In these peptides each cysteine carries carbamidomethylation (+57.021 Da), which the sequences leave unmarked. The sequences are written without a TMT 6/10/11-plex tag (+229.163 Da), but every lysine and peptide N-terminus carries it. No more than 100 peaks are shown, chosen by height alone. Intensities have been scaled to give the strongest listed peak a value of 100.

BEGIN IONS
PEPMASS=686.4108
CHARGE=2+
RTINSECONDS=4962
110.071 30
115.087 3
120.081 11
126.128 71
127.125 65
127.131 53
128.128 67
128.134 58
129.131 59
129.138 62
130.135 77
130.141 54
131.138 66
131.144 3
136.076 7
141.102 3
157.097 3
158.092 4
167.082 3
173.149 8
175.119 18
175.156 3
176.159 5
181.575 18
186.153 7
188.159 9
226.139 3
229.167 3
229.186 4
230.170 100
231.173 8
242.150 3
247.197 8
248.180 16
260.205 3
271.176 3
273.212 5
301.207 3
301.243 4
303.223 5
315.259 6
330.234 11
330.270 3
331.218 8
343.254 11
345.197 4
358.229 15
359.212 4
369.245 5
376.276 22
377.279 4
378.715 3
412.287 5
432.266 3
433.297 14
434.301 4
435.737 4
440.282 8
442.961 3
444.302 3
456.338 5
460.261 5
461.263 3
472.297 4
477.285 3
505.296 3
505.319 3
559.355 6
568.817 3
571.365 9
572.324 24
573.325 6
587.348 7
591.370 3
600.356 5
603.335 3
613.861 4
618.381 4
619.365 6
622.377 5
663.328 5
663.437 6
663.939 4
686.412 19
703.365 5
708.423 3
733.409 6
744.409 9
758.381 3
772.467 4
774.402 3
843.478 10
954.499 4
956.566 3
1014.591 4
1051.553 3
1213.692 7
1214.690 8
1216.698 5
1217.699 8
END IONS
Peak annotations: 175.119: y1; 772.467: y7; 1014.591: y9; 358.229: b1; 600.356: b3; 744.409: b5; 843.478: b6; 956.566: b7; 158.092: y1-NH3; 271.176: y2-NH3; 330.234: a1; 686.412: precursor²⁺; 230.170: whole tag; 126.128: tag reporter; 127.125: tag reporter; 127.131: tag reporter; 128.128: tag reporter; 128.134: tag reporter; 129.131: tag reporter; 129.138: tag reporter; 130.135: tag reporter; 130.141: tag reporter; 131.138: tag reporter; 131.144: tag reporter; 231.173: whole tag isotope
Peptide call: QLESGVLQIR
How sure: fairly confident, 90%
Modified residues: only the fixed ones
Explained intensity: 65%
Source protein: Roundabout homolog 1 (Robo1, O89026)
Location: 465-474
Precursor neutral mass: 1370.807 Da
Order not fixed by the main ion series: L2-E3, S4-G5, Q8-I9

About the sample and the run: Source species: Mus musculus. The digesting enzyme was trypsin. Instrument = Orbitrap Eclipse; fragmentation = HCD.